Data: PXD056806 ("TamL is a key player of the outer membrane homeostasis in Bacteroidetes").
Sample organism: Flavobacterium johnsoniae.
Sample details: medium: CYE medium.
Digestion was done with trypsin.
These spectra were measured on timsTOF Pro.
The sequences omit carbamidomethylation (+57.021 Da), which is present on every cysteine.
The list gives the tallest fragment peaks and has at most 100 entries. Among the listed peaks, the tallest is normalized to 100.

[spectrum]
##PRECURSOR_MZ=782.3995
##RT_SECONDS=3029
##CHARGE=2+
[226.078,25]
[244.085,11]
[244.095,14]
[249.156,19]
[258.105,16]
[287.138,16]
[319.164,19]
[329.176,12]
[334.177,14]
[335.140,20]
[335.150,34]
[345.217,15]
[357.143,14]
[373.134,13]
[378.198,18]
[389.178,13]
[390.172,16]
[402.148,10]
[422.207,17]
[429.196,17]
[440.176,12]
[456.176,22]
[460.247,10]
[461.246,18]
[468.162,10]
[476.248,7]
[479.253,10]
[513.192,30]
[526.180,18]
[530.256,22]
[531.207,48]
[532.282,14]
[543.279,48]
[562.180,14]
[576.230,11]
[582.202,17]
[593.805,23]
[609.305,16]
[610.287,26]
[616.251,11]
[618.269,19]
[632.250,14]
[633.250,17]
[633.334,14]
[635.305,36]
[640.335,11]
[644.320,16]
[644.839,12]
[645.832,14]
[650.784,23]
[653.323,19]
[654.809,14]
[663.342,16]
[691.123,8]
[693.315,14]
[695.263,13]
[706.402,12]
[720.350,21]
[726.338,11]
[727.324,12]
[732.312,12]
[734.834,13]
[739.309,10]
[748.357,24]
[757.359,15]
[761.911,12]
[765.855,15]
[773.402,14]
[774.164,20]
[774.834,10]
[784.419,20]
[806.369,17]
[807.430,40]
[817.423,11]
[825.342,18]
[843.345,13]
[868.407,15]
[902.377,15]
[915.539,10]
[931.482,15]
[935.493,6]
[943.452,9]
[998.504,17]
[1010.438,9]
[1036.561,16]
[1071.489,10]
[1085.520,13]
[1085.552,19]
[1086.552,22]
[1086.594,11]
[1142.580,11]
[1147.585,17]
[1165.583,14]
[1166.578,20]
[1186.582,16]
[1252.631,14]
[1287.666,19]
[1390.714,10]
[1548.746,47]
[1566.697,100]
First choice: LYTTPQNLNAICR (confidence 0.90)
Modifications: only the fixed ones; Chemical formula: C67H110N20O21S; Calculated monoisotopic mass: 1562.7875 Da; Backbone bonds with an ion: 5 of 12; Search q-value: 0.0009
Ions assigned:
y2 335.150
y9 1085.552
y9(2+) 543.279
y10 1186.582
y10(2+) 593.805
y11 1287.666
y11(2+) 644.320
b3 378.198
b4 479.253
b8 931.482
y7-NH3(2+) 422.207
b4-H2O 461.246
a2 249.156
parent-H2O(2+) 773.402
y9 iso1 1086.552